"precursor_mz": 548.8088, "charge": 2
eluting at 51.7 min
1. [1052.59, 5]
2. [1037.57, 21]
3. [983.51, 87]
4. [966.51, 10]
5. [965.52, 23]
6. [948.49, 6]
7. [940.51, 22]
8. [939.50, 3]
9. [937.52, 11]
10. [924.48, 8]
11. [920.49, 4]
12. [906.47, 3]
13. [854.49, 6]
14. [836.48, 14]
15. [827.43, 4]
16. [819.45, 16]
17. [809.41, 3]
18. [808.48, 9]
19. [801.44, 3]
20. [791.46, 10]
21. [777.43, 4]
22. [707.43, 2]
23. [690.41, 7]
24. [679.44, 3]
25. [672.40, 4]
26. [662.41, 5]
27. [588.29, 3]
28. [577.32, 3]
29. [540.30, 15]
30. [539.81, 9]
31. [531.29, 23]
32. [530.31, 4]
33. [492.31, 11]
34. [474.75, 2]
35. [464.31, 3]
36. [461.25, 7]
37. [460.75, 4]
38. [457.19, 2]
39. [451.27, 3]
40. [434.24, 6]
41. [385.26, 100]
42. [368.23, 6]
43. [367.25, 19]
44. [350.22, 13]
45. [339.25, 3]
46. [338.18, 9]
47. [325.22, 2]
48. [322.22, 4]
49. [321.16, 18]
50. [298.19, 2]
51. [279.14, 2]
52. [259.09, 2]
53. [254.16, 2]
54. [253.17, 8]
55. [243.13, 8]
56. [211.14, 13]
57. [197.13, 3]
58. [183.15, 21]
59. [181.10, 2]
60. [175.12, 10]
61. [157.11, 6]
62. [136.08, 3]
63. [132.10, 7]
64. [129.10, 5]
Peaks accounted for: 965.52 = b8 | 940.51 = y8 | 819.45 = b7-NH3 | 540.30 = p-NH3^2 | 836.48 = b7 | 937.52 = a8 | 492.31 = b4-NH3 | 808.48 = a7 | 539.81 = p-H2O^2 | 243.13 = y2-H2O | 690.41 = b6-NH3 | 132.10 = y1 | 948.49 = b8-NH3 | 588.29 = y5 | 679.44 = a6 | 707.43 = b6 | 254.16 = b2 | 457.19 = internal-PTEE | 474.75 = b8-NH3^2
Matches: {"RPRVPTEEL": "secure"}
Modified residues: none
Elemental formula: C47H81N15O15
Theoretical neutral mass: 1095.6037 Da
Error: -0.6 ppm
Backbone bonds with an ion: 6 of 8
Protein match: Ribosomal oxygenase 1 (RIOX1, Q9H6W3)
Position in protein: 361-369
Organism: Homo sapiens
Precursor neutral mass: 1095.603 Da

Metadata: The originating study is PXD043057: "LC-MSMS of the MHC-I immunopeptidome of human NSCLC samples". Source organism: Homo sapiens. Sample details: material: lung tumor tissue; clinical group: non-small cell lung carcinoma; extract: MHC class I immunoprecipitation (W6/32), eluted peptides. No protease step here; the peptides were measured undigested. The mass spectrometer used for acquisition was orbitrap.